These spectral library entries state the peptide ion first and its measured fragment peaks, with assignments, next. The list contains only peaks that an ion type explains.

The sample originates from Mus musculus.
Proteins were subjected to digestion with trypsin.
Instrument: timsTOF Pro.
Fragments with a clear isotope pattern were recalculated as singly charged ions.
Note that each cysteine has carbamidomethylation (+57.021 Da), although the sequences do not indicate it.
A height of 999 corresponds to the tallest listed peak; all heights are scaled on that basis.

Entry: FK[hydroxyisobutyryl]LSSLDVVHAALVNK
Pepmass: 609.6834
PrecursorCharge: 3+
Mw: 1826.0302
mz: [334.212, 345.180, 362.208, 544.344, 615.382, 752.442, 851.510, 877.474, 958.529, 1065.604, 1178.687, 1212.672, 1265.723, 1283.699, 1352.751, 1465.839, 1679.974, 1827.039]
intensity: [27, 16, 108, 28, 50, 99, 40, 28, 12, 18, 18, 36, 38, 12, 257, 490, 59, 999]
label: ["a2", "b2-NH3", "b2", "y5", "y6", "y7", "y8", "b7", "b8-H2O", "y10", "y11", "b10", "y12", "b11", "y13", "y14", "y15", "p"]
Confidence: probable, 90%

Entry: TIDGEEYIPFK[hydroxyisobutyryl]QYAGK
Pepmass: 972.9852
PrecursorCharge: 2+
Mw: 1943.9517
mz: [387.186, 438.238, 516.232, 566.298, 627.254, 645.272, 780.344, 780.424, 790.326, 808.336, 893.429, 903.408, 921.420, 964.479, 1007.528, 1024.546, 1379.668, 1429.753, 1730.822, 1944.959]
intensity: [23, 44, 27, 13, 14, 74, 25, 28, 156, 190, 12, 204, 263, 29, 14, 734, 14, 20, 18, 999]
label: ["b4", "y4", "b5", "y5", "b6-H2O", "b6", "a7", "y6", "b7-H2O", "b7", "a8", "b8-H2O", "b8", "p-NH3++", "y8-NH3", "y8", "b11", "y11", "y14", "p"]
Confidence: probable, 90%

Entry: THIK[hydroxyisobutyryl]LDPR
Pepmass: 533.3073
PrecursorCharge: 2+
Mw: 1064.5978
mz: [239.114, 272.171, 352.198, 387.201, 482.780, 556.332, 566.329, 679.413, 794.442, 827.498, 1065.605]
intensity: [12, 305, 33, 11, 15, 34, 76, 26, 999, 190, 677]
label: ["b2", "y2", "b3", "y3", "y7++", "internal IK[hydroxyisobutyryl]LD", "b4", "b5", "b6", "y6", "p"]
Confidence: probable, 90%